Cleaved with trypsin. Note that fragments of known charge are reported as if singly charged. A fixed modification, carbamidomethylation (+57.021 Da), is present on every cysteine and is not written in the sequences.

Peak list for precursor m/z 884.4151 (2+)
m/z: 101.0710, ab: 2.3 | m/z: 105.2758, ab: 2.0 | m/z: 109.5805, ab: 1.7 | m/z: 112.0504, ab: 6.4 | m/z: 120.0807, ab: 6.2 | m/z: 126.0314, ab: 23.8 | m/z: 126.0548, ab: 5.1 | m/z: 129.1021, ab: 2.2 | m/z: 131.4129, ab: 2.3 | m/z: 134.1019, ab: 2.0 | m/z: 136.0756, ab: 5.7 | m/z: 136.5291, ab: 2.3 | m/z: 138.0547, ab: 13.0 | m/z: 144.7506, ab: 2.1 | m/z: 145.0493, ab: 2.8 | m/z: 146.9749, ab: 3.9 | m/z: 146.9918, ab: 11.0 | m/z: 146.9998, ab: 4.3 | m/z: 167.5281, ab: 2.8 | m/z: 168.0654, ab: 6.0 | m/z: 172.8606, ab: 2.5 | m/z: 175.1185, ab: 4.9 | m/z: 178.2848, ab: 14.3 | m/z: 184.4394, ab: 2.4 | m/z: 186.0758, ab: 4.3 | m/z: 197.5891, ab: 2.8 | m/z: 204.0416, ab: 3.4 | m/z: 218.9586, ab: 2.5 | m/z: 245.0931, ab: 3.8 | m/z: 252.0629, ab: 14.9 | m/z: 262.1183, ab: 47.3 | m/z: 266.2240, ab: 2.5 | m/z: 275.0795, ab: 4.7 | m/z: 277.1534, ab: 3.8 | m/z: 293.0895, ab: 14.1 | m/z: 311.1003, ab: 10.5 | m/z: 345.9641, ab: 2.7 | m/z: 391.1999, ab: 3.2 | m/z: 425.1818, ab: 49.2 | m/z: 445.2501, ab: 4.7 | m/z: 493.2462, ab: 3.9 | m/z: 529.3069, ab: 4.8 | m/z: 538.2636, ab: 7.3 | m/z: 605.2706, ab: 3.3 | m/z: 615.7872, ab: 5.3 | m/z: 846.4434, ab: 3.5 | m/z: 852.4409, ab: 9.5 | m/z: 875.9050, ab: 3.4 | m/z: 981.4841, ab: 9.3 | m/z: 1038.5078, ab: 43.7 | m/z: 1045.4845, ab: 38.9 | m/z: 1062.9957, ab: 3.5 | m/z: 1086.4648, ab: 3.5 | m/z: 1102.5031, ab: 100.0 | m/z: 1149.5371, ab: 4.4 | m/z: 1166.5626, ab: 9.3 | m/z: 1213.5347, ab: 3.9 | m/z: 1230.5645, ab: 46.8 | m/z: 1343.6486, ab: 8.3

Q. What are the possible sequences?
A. {"FNYLQGPQM(+15.99)NNGNVR": "99%"}

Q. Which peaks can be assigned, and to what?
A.
101.0710  imm. Q
120.0807  imm. F
136.0756  imm. Y
175.1185  y1
245.0931  b2-17
262.1183  b2
277.1534  int(YL)
391.1999  int(NYL)
425.1818  b3
445.2501  y4
538.2636  b4
615.7872  y11^2+
875.9050  precursor-17^2+
981.4841  y9-64
1038.5078  y10-64
1045.4845  y9
1102.5031  y10
1166.5626  y11-64
1213.5347  y11-17
1230.5645  y11
1343.6486  y12

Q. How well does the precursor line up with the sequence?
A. Calculation gives m/z 884.4152, hence an error of -0.1 ppm.

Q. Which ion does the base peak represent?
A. m/z 1102.5031 is identified as y10, representing the last 10 residues (GPQMNNGNVR), charge 1+.

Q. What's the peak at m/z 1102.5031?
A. The ion observed at m/z 1102.5031 is y10. It represents the last 10 residues (GPQMNNGNVR), charge 1+.

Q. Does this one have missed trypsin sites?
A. None were missed.